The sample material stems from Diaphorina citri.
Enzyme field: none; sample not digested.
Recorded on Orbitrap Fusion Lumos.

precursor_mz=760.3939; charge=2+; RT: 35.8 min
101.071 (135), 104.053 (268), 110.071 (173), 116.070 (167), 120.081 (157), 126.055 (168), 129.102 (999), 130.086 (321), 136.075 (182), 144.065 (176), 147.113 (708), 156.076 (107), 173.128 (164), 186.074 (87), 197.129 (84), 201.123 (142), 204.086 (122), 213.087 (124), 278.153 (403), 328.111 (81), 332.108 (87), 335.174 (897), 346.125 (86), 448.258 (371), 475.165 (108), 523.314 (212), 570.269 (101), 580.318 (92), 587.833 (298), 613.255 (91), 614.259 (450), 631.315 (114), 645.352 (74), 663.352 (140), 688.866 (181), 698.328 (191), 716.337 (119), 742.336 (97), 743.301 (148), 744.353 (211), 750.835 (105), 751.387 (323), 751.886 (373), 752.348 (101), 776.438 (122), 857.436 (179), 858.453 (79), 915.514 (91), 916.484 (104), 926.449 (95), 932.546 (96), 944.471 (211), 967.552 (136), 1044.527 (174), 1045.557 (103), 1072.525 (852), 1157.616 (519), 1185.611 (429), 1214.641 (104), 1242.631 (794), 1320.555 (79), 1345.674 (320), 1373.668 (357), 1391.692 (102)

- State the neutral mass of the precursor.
  1518.773 Da, obtained as 2 × (m/z − 1.00728).

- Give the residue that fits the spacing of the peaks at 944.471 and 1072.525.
  They sit 128.054 apart, and that matches glutamine (Q) (residue mass 128.059).

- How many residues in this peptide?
  13 residues.

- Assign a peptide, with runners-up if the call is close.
  (+42.01)-TSDELRLSQIGMK [0.99]

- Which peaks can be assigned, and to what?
  y1+ 147.113 | y2+ 278.153 | y3+ 335.174 | y4+ 448.258 | y6+ 663.352 | y7+ 776.438 | y8+ 932.546 | y9++ 523.314 | y10++ 587.833 | y11++ 645.352 | y12++ 688.866 | b1+ 144.065 | b3+ 346.125 | b4+ 475.165 | b6+ 744.353 | b7+ 857.436 | b8+ 944.471 | b9+ 1072.525 | b10+ 1185.611 | b11+ 1242.631 | b12+ 1373.668 | y1-H2O+ 129.102 | y1-NH3+ 130.086 | y8-NH3+ 915.514 | b2-H2O+ 213.087 | b3-H2O+ 328.111 | b8-H2O+ 926.449 | a1+ 116.070 | a9+ 1044.527 | a10+ 1157.616 | a11+ 1214.641 | a12+ 1345.674 | parent-H2O++ 751.387 | parent-NH3++ 751.886 | int(LS-CO) 173.128 | int(LS) 201.123 | int(SDE) 332.108 | Q immonium 101.071 | M immonium 104.053

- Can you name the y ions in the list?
  y1, y2, y3, y4, y6, y7, y8, y9, y10, y11 and y12.

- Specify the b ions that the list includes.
  b1, b3, b4, b6, b7, b8, b9, b10, b11 and b12.

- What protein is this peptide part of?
  Filamin-A-like (LOC103518411, A0A1S4EMI2), residues 2 to 14.